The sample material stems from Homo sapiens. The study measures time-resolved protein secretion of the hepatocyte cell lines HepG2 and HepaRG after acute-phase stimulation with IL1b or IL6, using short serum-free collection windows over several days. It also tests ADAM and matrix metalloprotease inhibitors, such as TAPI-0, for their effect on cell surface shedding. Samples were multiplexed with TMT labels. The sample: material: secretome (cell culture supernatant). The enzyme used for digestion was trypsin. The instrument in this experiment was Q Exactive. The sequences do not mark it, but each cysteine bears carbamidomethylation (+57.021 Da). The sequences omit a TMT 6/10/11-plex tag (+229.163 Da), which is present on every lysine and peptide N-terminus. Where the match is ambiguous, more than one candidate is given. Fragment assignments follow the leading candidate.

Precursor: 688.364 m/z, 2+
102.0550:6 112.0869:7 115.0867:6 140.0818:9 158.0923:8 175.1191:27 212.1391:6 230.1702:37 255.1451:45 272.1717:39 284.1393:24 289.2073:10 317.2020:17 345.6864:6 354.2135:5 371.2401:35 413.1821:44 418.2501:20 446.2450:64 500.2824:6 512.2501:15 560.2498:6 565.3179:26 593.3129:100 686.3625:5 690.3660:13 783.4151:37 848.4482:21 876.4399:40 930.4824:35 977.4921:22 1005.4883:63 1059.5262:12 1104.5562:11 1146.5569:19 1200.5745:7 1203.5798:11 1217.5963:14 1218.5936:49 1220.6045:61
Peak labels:
y(1) +R	175.1191
y(2) +P	272.1717
y(3) +V	371.2401
y(4) +E	500.2824
y(5) +W	686.3625
y(6) +P	783.4151
y(7) +F	930.4824
y(8) +E	1059.5262
b(1) +S	317.2020
b(2) +E	446.2450
b(3) +F	593.3129
b(4) +P	690.3660
b(5) +W	876.4399
b(6) +E	1005.4883
b(7) +V	1104.5562
y(1)-NH3	158.0923
y(2)-NH3	255.1451
y(3)-NH3	354.2135
a(1)	289.2073
a(2)	418.2501
a(3)	565.3179
a(5)	848.4482
a(6)	977.4921
internal PW	284.1393
internal PWE	413.1821
internal PWEV	512.2501
internal EFPW	560.2498
immonium E	102.0550
immonium R-NH3	112.0869
tag ion	230.1702
Leading candidate: SEFPWEVPR
Confidence: 99%
Not ruled out: -
Formula: C62[13C]4H95N14[15N]O17
Monoisotopic mass: 1374.7135 Da
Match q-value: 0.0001
Source protein: S-adenosylmethionine synthase isoform type-1 (MAT1A, Q00266)
Position in protein: 383-391
Taxon: Homo sapiens
Stretches of unproven order: none